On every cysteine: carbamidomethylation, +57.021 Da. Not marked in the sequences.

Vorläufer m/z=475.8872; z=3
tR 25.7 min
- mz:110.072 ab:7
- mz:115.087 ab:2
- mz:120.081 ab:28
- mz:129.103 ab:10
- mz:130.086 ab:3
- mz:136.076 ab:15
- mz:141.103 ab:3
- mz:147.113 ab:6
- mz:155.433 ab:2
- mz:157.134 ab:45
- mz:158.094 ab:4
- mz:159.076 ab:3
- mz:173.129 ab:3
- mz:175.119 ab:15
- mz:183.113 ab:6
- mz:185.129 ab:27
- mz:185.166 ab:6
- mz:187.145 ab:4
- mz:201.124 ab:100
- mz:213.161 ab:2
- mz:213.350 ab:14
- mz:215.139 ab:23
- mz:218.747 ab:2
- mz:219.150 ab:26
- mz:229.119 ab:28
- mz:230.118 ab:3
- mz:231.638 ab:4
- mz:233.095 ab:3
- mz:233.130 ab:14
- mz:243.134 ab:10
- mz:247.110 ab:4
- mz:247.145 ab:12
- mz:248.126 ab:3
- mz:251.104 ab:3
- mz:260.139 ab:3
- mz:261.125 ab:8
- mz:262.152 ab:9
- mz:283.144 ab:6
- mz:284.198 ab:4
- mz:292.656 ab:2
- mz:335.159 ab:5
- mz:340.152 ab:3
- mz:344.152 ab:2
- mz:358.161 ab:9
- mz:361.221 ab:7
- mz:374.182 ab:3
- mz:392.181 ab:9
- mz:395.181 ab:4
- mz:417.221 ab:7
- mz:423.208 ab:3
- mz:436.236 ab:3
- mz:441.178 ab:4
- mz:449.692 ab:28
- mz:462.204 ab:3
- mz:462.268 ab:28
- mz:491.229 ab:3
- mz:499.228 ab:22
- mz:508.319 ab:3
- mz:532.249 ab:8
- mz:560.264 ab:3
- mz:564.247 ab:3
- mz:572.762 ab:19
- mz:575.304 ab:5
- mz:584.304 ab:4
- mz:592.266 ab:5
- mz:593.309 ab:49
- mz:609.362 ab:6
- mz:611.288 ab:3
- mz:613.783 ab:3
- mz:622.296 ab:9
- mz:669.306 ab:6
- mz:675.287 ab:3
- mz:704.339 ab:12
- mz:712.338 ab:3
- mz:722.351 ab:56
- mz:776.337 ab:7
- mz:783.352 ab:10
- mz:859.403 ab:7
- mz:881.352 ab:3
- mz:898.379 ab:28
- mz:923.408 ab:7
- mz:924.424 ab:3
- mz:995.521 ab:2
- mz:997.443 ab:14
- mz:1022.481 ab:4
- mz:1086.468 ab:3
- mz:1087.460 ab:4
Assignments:
* 120.081 = immonium F
* 215.139 = a2
* 136.076 = immonium Y
* 175.119 = y1
* 243.134 = b2
* 110.072 = immonium H
* 923.408 = y7
* 859.403 = y7-CH4SO
* 776.337 = y6
* 592.266 = y9²⁺
* 158.094 = y1-NH3
* 395.181 = y9³⁺
* 560.264 = y9-CH4SO²⁺
* 712.338 = y6-CH4SO
* 462.204 = y7²⁺
* 675.287 = y5
* 1086.468 = y8
* 423.208 = y3-H2O
* 611.288 = y5-CH4SO
Best hit: LEPYFTSM[+15.9949]HER (confidence 90%)
Chemical formula: C63H92N16O20S
Mass error: +0.2 ppm
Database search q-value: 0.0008
From protein: Apolipoprotein Ea (apoea, Q503V2)
Protein's organism: Danio rerio
Measured neutral mass: 1424.640 Da
Probable second peptide in the scan: ALVFVDNHDNQR, charge 3, m/z 476.57; its peaks: b2 185.129, b3 284.198, y3 417.221, y4 532.249, y5 669.306, y6 783.352, y7 898.379, y8 997.443

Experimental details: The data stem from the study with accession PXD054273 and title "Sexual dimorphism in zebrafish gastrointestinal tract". The material is from Danio rerio. The digesting enzyme was trypsin. Precursors were fragmented using HCD; instrument: Q Exactive HF.